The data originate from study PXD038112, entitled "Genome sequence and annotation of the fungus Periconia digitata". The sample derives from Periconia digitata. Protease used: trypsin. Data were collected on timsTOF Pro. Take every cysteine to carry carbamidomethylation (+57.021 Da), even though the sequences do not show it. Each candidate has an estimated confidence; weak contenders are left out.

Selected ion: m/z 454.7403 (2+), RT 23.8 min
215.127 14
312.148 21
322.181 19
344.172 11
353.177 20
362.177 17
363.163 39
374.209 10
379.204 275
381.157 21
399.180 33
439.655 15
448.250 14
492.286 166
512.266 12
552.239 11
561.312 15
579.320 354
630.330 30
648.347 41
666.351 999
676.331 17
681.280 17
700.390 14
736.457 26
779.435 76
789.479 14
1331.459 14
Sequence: ELSSLGFR 99%
Chemical formula: C40H65N11O13; Calculated monoisotopic mass: 907.4763 Da; Error: -11.3 ppm; Backbone bonds with an ion: 6 of 7; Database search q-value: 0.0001; Protein match: Eukaryotic translation initiation factor 2A (PDIGIT_LOCUS12082, A0A9W4XV72); Residues the ladder does not order: F7-R8
Assigned peaks: y2 +FR at 322.181, y3 +G at 379.204, y4 +L at 492.286, y5 +S at 579.320, y6 +S at 666.351, y7 +L at 779.435, y3-NH3 at 362.177, y5-H2O at 561.312, y6-H2O at 648.347, b3-H2O at 312.148, b4-H2O at 399.180, b5-H2O at 512.266